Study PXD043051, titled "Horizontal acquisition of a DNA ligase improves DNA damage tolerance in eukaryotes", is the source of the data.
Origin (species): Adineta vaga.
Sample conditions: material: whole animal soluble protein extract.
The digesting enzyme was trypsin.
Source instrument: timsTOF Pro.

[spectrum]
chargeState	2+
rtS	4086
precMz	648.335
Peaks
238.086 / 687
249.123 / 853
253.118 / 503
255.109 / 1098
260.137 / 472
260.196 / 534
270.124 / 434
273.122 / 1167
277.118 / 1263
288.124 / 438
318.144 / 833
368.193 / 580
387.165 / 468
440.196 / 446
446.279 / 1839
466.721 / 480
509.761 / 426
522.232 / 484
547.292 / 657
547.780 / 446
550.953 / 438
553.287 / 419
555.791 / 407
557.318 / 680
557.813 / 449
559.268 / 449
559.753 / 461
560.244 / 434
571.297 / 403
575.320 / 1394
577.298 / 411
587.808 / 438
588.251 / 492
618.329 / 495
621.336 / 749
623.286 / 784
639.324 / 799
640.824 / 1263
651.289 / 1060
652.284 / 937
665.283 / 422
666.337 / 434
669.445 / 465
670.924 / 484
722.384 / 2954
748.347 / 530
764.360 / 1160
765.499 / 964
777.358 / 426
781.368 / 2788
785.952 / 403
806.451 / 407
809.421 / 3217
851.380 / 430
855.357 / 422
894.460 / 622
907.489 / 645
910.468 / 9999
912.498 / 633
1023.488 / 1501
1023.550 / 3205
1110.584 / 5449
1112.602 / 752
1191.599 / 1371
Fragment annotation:
y2 +LK 260.196
y3 +W 446.279
y4 +E 575.320
y5 +F 722.384
y6 +S 809.421
y7 +T 910.468
y8 +I 1023.550
y9 +S 1110.584
y9(2+) 555.791
b3 +NAS 273.122
y4-H2O 557.318
y9-NH3(2+) 547.292
b3-H2O 255.109
b4-H2O 368.193
parent-H2O(2+) 639.324
internal FE-CO 249.123
internal FE 277.118
Leading candidate: NASITSFEWLK
Match probability: 99%
Other contenders: none in contention
Mods: none; Calculated mass: 1294.6558 Da; Cleavages seen: 8 of 10; Precursor neutral mass: 1294.655 Da